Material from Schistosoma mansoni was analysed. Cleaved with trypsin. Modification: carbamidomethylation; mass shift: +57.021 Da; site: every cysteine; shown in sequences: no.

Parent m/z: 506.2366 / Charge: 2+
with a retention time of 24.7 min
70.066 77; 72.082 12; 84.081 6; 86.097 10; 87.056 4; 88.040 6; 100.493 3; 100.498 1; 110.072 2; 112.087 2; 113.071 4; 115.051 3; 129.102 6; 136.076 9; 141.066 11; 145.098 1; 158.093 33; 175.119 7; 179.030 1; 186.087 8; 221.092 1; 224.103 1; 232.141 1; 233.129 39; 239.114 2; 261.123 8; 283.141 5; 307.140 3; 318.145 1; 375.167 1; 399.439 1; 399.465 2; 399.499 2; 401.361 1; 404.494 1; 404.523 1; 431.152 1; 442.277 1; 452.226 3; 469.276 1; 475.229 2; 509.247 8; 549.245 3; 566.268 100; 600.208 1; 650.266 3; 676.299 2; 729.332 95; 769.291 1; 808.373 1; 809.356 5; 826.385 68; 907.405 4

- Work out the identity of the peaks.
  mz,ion
175.119,y1+
232.141,y2+
452.226,y4+
509.247,y5+
566.268,y6+
729.332,y7+
826.385,y8+
186.087,b2+
283.141,b3+
549.245,y6-NH3+
809.356,y8-NH3+
87.056,a1+
158.093,a2+
115.051,int(GG)
221.092,int(YG)
233.129,int(PY-CO)
261.123,int(PY)
318.145,int(PYG)
375.167,int(PYGG)
70.066,Imm-P
112.087,Imm-R-NH3
136.076,Imm-Y

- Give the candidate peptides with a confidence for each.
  {"NAPYGGGYGR": "99%"}

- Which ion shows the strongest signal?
  The ion y6+ gives the peak at m/z 566.268; it corresponds to the last 6 residues (GGGYGR), charge 1+.

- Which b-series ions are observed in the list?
  b2 and b3.